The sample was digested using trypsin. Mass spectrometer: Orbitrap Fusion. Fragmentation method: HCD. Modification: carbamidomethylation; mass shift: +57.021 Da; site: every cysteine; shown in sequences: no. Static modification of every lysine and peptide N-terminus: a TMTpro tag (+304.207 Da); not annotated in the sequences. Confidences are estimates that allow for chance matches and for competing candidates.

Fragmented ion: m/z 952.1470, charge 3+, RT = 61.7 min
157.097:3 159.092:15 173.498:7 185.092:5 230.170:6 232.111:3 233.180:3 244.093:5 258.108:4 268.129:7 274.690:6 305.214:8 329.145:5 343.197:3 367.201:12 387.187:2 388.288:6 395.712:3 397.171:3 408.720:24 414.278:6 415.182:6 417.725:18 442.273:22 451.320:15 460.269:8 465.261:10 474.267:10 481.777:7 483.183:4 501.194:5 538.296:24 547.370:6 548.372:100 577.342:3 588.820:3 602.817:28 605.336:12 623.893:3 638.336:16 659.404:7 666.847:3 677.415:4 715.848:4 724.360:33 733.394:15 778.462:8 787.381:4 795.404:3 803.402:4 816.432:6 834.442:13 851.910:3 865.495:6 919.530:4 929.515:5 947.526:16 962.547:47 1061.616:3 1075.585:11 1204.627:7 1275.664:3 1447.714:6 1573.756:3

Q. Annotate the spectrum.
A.
int PS-CO	157.097
Imm-W	159.092
int PS	185.092
int AGD	244.093
int QE	258.108
y2++	274.690
cleaved tag	305.214
int QEA	329.145
int QTI	343.197
b3++	367.201
b4-H2O++	408.720
a1+	414.278
int PSTE	415.182
b4++	417.725
b1+	442.273
y1+	451.320
b5-H2O++	465.261
b5++	474.267
y6++	481.777
b6++	538.296
y2+	548.372
a2+	577.342
b7++	602.817
b2+	605.336
b8++	638.336
y3-H2O+	659.404
b9++	666.847
y3+	677.415
b10-NH3++	715.848
b10++	724.360
b3+	733.394
y4+	778.462
b4-H2O+	816.432
b4+	834.442
y5+	865.495
a5+	919.530
b5-H2O+	929.515
b5+	947.526
y6+	962.547
y7+	1061.616
b6+	1075.585
b7+	1204.627
b8+	1275.664
b10+	1447.714

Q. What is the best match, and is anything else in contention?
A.
#1 HYQTIQEAGDWCVPSTEPK (99%)

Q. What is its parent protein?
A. [Pyruvate dehydrogenase (acetyl-transferring)] kinase isozyme 2, mitochondrial (Pdk2, Q64536), residues 381 to 399.

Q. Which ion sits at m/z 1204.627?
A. What appears at m/z 1204.627 is b7+, namely the first 7 residues (HYQTIQE), charge 1+.

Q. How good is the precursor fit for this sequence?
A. Error -2.1 ppm vs. calculated m/z 952.1490.